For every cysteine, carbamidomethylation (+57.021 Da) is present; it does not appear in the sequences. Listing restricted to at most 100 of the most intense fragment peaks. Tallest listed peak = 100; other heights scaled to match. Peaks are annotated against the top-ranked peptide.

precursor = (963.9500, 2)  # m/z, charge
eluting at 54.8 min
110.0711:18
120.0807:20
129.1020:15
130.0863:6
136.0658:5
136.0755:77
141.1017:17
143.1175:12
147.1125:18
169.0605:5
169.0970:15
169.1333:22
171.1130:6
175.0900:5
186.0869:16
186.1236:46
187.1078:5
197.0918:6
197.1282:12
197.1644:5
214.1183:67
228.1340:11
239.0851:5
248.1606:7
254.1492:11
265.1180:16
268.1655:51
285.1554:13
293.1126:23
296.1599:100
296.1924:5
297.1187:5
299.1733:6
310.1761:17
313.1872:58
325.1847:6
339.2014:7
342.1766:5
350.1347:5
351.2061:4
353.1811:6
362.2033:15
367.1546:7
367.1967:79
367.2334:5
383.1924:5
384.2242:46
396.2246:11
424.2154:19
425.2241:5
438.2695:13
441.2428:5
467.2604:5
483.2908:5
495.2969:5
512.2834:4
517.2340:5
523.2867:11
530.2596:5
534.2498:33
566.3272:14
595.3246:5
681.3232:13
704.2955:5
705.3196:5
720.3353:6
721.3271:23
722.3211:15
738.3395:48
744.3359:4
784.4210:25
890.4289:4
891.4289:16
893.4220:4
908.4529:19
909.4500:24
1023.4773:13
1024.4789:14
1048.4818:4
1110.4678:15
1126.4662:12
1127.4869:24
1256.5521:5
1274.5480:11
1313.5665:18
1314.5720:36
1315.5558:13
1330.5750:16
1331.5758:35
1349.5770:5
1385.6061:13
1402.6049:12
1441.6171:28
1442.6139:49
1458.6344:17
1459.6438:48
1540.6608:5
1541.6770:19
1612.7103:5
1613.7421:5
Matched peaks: y1 (147.1125), y2 (248.1606), y3 (362.2033), y5 (534.2498), y6 (681.3232), y7 (738.3395), y9 (908.4529), y10 (1023.4773), y12 (1330.5750), y14 (1458.6344), b3 (313.1872), y1-H2O (129.1020), y1-NH3 (130.0863), y7-H2O (720.3353), y9-H2O (890.4289), y9-NH3 (891.4289), y14-NH3 (1441.6171), GAG internal (186.0869), AVG internal (228.1340), VGAG internal (285.1554), AVGA internal (299.1733), imm F (120.0807), y10 isotope (1024.4789), y14-NH3 isotope (1442.6139)
Assignment: (+43.01)-VVAVGAGFCDGLGFGDNTK - 98%
Theoretical neutral mass: 1925.8942 Da; Share of listed intensity explained: 27%; From protein: Glycerol-3-phosphate dehydrogenase [NAD(+)], cytoplasmic (GPD1, P21695); Position in protein: 206-224; Protein's organism: Homo sapiens; Residues the ladder does not order: V1-A3, V4-G5, A6-G7, F8-C9, G11-L12, G15-D16

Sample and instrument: The origin of the sample is Homo sapiens. Fragmented by HCD.